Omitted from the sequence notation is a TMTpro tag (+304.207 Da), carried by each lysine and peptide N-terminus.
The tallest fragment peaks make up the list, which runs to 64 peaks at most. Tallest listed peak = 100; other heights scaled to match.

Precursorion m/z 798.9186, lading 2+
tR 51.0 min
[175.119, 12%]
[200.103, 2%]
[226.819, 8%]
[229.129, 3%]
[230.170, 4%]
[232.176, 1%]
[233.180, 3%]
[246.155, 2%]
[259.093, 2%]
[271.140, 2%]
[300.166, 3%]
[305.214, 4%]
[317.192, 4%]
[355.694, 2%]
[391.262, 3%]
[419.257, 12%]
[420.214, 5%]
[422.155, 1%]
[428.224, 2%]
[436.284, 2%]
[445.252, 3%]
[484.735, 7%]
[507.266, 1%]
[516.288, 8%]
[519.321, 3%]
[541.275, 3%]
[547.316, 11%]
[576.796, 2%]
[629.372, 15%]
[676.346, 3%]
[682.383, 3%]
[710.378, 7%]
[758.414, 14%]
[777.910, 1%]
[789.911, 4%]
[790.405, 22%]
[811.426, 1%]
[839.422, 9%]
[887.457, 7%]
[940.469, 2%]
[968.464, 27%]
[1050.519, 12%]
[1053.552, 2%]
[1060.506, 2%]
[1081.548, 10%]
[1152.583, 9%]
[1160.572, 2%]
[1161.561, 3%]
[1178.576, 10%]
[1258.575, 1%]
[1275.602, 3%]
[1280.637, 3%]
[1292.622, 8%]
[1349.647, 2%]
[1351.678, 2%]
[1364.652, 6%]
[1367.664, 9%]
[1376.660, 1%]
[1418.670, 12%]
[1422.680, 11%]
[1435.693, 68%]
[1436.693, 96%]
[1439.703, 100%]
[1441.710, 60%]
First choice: NQYEEIAQAAR
Assignment confidence: confident
Other candidates: none close
Formula: C62[13C]7H110N18[15N]2O23
Precursor mass error: -0.1 ppm
Explained intensity: 36%
Source protein: fructose-bisphosphate aldolase (fba, Q6MKP8)
Order not shown by the fragments: none
Fragment ions: {"968.464": "b5", "790.405": "precursor-17^2", "629.372": "y6", "758.414": "y7", "1050.519": "y9", "419.257": "b1", "175.119": "y1", "547.316": "b2", "1178.576": "y10", "1081.548": "b6", "839.422": "b4", "1152.583": "b7", "516.288": "y5", "887.457": "y8", "710.378": "b3", "305.214": "intact tag", "789.911": "precursor-18^2", "317.192": "y3", "300.166": "y3-17", "1280.637": "b8", "519.321": "a2", "445.252": "y4", "1161.561": "y10-17", "682.383": "a3", "391.262": "a1", "229.129": "y2-17", "1160.572": "y10-18", "246.155": "y2", "1351.678": "b9", "271.140": "int(AQA)", "940.469": "a5", "428.224": "y4-17", "1053.552": "a6", "422.155": "int(YEE)", "811.426": "a4"}

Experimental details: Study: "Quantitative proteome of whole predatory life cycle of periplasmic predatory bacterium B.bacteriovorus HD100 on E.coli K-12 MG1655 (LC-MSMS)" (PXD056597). The sample originates from Bdellovibrio bacteriovorus HD100. Peptides were generated by digestion with trypsin. Data were collected on Orbitrap Fusion Lumos.